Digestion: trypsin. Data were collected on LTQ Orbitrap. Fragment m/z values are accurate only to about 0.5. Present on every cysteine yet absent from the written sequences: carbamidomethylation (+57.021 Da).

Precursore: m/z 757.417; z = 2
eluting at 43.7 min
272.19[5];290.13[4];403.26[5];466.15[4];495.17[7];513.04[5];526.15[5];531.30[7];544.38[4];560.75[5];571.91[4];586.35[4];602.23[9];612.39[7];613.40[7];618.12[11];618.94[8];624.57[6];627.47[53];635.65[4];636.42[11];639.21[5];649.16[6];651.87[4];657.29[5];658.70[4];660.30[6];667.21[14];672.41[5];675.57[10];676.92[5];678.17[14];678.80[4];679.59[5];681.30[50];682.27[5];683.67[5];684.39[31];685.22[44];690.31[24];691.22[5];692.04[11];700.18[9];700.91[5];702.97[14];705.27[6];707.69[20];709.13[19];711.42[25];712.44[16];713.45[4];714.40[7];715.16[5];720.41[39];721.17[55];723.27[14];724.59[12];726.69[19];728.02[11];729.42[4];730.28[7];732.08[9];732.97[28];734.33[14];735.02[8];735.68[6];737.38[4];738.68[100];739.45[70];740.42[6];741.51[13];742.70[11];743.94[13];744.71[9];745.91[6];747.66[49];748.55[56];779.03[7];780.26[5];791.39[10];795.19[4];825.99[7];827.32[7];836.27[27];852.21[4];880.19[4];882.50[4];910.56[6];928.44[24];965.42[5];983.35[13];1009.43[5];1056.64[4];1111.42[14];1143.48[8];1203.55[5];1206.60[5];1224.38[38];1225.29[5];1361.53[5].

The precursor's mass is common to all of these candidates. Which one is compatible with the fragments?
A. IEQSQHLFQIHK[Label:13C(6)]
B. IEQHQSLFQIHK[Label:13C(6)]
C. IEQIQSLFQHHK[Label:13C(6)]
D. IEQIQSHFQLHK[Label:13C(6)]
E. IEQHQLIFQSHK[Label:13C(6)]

IEQSQHLFQIHK[Label:13C(6)], candidate A. Matched b and y ions: 20 for A, 17 for B, 9 for C, 15 for D and 11 for E.

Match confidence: confident
Annotation: 290.13: y2, 403.26: y3, 531.30: y4, 586.35: b5, 636.42: y10(2+), 660.30: y5-H2O, 678.17: y5, 681.30: b11(2+), 705.27: b6-H2O, 723.27: b6, 748.55: prec-H2O(2+), 791.39: y6, 836.27: b7, 928.44: y7, 965.42: b8-H2O, 983.35: b8, 1111.42: b9, 1143.48: y9, 1206.60: b10-H2O, 1224.38: b10, 1225.29: b10 M+1, 1361.53: b11